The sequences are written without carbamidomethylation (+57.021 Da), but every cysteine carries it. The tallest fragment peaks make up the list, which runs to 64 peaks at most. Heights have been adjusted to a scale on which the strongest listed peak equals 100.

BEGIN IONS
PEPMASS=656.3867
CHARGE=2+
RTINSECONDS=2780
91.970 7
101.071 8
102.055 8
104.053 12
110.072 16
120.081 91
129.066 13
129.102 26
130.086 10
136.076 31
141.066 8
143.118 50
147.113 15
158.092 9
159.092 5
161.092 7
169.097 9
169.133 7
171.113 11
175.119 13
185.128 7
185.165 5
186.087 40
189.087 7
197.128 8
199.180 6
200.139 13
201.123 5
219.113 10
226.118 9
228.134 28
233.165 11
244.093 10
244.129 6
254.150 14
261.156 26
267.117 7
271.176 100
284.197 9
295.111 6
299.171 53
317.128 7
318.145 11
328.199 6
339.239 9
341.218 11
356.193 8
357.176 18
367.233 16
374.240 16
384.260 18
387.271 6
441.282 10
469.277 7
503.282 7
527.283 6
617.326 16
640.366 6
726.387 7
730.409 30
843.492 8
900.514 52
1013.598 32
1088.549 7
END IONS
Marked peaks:
- 147.11: y1 +K
- 261.16: y2 +N
- 374.24: y3 +L
- 503.28: y4 +E
- 617.33: y5 +N
- 730.41: y6 +L
- 843.49: y7 +I
- 900.51: y8 +G
- 1013.60: y9 +L
- 129.07: b2 +AG
- 186.09: b3 +G
- 299.17: b4 +I
- 469.28: b6 +LG
- 129.10: y1-H2O
- 130.09: y1-NH3
- 244.13: y2-NH3
- 101.07: a2
- 158.09: a3
- 271.18: a4
- 441.28: a6
- 228.13: int GGI
- 284.20: int GIL
- 341.22: int ILN
- 357.18: int LNE
- 102.06: imm. E
Suggested sequence: AGGILGILNELNK
Confidence: confident, 99%
Other candidates: none
Modified residues: none
Chemical formula: C58H102N16O18
Precursor error: +2.3 ppm
Share of listed intensity explained: 53%
Cleavages seen: 11 of 12
Measured neutral mass: 1310.759 Da
Stretches of unproven order: A1-G2

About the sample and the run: enzyme=trypsin. Note that the data were acquired on Q Exactive with HCD fragmentation.